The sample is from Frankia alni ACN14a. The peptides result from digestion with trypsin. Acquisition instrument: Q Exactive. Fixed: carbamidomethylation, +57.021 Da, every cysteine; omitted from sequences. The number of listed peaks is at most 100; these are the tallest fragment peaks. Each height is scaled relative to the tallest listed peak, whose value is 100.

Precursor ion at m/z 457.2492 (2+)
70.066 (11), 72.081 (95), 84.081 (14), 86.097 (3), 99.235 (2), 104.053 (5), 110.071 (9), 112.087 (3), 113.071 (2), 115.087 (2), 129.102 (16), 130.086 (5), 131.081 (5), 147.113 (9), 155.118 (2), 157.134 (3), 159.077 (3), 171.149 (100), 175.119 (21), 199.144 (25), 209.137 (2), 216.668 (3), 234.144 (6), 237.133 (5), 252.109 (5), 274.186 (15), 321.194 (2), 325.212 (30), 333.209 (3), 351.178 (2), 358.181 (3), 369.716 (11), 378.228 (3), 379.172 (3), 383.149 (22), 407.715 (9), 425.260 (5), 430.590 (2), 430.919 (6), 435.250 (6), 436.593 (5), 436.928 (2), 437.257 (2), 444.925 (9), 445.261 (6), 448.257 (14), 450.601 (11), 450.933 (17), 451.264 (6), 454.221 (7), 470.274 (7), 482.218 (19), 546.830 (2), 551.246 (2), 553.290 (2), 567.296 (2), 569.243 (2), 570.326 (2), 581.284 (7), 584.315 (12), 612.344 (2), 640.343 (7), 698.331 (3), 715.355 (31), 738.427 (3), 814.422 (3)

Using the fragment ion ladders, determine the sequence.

The precursor is at m/z 457.2492, its charge is 2+, and its neutral mass is 912.484 Da.

y series, C-terminal end first, starting from the mass of water plus a proton (19.018):
y1 147.113: +128.095 = K
y2 234.144: +87.031 = S
y3 333.209: +99.065 = V
y4 470.274: +137.065 = H
y5 584.315: +114.041 = N
y6 715.355: +131.040 = M
y7 814.422: +99.067 = V
Whole peptide (MH+) minus the last y ion: 99.07 = V

From a start of one proton (1.007), the b ions read from the N-terminal end:
b2 199.144: +198.137 = perhaps V + V
b ion 581.284: +382.140 = a stretch that the mass alone does not identify
Interval from the last b ion to the full peptide (MH+ less H2O): 314.20 = a stretch that the mass alone does not identify

The assignment is VVMNHVSK, and calculation gives its mass as 912.485 Da.

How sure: confident, 99%
What each peak is:
| m/z | ion |
|---|---|
| 147.113 | y1 |
| 234.144 | y2 |
| 333.209 | y3 |
| 470.274 | y4 |
| 584.315 | y5 |
| 715.355 | y6 |
| 358.181 | y6++ |
| 814.422 | y7 |
| 407.715 | y7++ |
| 199.144 | b2 |
| 581.284 | b5 |
| 129.102 | y1-H2O |
| 130.086 | y1-NH3 |
| 698.331 | y6-NH3 |
| 171.149 | a2 |
| 553.290 | a5 |
| 209.137 | int. HV-CO |
| 237.133 | int. HV |
| 252.109 | int. NH |
| 351.178 | int. NHV |
| 383.149 | int. MNH |
| 482.218 | int. VMNH |
| 72.081 | immonium V |
| 84.081 | immonium K-NH3 |
| 104.053 | immonium M |
| 110.071 | immonium H |